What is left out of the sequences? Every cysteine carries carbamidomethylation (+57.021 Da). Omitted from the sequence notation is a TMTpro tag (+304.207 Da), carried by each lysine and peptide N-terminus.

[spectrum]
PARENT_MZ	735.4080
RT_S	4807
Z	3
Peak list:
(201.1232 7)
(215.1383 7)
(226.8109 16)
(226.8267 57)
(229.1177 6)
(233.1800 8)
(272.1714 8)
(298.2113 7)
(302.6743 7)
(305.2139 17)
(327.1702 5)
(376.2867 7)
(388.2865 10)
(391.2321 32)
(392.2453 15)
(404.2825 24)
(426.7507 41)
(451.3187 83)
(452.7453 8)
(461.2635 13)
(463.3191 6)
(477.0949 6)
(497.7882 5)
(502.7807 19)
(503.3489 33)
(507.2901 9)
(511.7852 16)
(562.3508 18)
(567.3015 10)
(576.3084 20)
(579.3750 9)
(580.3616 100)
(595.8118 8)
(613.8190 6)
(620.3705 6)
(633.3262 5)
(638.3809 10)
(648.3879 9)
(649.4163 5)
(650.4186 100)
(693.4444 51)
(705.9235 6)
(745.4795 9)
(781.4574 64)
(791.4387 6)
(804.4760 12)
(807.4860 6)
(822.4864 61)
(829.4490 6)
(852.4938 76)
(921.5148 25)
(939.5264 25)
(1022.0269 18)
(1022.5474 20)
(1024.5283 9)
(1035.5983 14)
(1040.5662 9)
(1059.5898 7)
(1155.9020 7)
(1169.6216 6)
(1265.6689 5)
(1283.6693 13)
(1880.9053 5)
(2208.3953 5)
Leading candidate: VVFMASTEGGVEIEK 99%
Elemental formula: C86[13C]14H164N18[15N]4O30S
Mass error: -1.5 ppm
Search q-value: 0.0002
Precursor neutral mass: 2203.202 Da
Order taken from the database: none
Annotated peaks: 650.42 is b3, 580.36 is y2, 451.32 is y1, 852.49 is b5, 781.46 is b4, 822.49 is y4, 693.44 is y3, 503.35 is b2, 939.53 is b6, 921.51 is b6-18, 404.28 is b1, 562.35 is y2-18, 305.21 is whole tag, 1035.60 is y7, 1283.67 is b10, 804.48 is y4-18, 1040.57 is b7, 376.29 is a1, 201.12 is internal-VE-28, 1169.62 is b8, 229.12 is internal-VE

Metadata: Peptides were produced with trypsin as the protease. Acquisition was done on Orbitrap Fusion Lumos.